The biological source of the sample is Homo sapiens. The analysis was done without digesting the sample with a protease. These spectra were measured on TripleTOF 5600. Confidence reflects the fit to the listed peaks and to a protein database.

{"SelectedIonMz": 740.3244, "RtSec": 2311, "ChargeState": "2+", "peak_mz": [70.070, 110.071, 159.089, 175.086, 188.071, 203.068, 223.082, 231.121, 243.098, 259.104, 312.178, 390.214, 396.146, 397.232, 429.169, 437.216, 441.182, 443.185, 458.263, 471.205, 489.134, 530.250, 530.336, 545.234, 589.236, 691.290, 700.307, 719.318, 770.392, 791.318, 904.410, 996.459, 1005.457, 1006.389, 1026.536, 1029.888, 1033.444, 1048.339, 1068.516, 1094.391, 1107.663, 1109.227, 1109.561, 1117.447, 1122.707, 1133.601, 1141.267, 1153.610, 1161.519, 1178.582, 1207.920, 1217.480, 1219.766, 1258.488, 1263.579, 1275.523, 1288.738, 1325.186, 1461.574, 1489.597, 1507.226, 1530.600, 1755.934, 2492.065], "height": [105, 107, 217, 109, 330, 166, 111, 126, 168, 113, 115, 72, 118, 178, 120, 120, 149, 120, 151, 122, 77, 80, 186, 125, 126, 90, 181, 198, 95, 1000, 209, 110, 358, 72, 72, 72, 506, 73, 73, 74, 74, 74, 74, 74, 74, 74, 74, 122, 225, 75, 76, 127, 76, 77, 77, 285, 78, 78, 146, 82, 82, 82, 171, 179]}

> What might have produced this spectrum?
SERDTSDLEQNW (99%)

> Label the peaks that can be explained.
mz,ion
791.32,b7
1033.44,b9
1005.46,a9
1275.52,b11
1161.52,b10
159.09,Imm-W
904.41,b8
1263.58,y10

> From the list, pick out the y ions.
y10.

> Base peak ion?
That peak, m/z 791.318, is b7: the first 7 residues (SERDTSD), charge 1+.

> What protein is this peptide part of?
Coiled-coil domain-containing protein 14 (CCDC14, Q49A88), residues 182 to 193.

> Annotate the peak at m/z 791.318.
At m/z 791.318: b7, corresponding to the first 7 residues (SERDTSD), charge 1+.